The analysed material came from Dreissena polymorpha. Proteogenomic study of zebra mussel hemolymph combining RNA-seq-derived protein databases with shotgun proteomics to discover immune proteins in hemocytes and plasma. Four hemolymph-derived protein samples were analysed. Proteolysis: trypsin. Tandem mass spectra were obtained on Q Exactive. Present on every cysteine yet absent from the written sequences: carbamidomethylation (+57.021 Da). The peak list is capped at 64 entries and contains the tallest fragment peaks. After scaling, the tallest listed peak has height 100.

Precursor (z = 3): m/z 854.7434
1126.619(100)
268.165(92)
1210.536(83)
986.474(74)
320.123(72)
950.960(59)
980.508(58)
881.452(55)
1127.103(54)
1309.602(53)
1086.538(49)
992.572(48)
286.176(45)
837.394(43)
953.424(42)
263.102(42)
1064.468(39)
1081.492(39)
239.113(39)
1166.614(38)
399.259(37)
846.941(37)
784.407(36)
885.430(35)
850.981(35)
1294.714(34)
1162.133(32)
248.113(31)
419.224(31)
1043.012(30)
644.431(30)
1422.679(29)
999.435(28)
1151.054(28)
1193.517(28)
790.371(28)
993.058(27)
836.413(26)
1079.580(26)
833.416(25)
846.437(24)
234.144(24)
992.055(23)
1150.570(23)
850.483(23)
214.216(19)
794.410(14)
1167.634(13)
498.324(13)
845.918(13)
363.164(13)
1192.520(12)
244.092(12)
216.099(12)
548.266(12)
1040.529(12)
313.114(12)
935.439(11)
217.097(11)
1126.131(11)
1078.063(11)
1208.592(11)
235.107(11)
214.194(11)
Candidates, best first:
- FDGASIAMSDTGDKSVVSGRPSYSK	near certain, 99%
Calculated mass: 2561.2068 Da; Precursor error: +0.6 ppm; Protein: Ig-like domain-containing protein (DPMN_062585, A0A9D4HJH1); Species: Dreissena polymorpha; Neutral mass: 2561.208 Da; Residues whose order the peaks leave open: F1-D2, S9-D10, T11-D13, G19-Y23, S24-K25
Annotated peaks:
1126.619(100) [?]
268.165(92) [int. SVV-18]
1210.536(83) [?]
986.474(74) [y_19^2+]
320.123(72) [b_3]
950.960(59) [y_18^2+]
980.508(58) [y_9]
881.452(55) [y_8]
1127.103(54) [?]
1309.602(53) [?]
1086.538(49) [y_21^2+]
992.572(48) [?]
286.176(45) [int. SVV]
837.394(43) [?]
953.424(42) [?]
263.102(42) [b_2]
1064.468(39) [?]
1081.492(39) [?]
239.113(39) [?]
1166.614(38) [y_11]
399.259(37) [?]
846.941(37) [?]
784.407(36) [y_15^2+]
885.430(35) [y_17^2+]
850.981(35) [?]
1294.714(34) [y_12]
1162.133(32) [?]
248.113(31) [?]
419.224(31) [?]
1043.012(30) [y_20^2+]
644.431(30) [?]
1422.679(29) [?]
999.435(28) [?]
1151.054(28) [?]
1193.517(28) [?]
790.371(28) [?]
993.058(27) [?]
836.413(26) [?]
1079.580(26) [y_10]
833.416(25) [y_16-17^2+]
846.437(24) [?]
234.144(24) [y_2]
992.055(23) [?]
1150.570(23) [y_23^2+]
850.483(23) [?]
214.216(19) [?]
794.410(14) [y_7]
1167.634(13) [?]
498.324(13) [?]
845.918(13) [?]
363.164(13) [?]
1192.520(12) [?]
244.092(12) [int. DGA]
216.099(12) [int. GAS]
548.266(12) [?]
1040.529(12) [?]
313.114(12) [?]
935.439(11) [?]
217.097(11) [?]
1126.131(11) [?]
1078.063(11) [?]
1208.592(11) [?]
235.107(11) [a_2]
214.194(11) [?]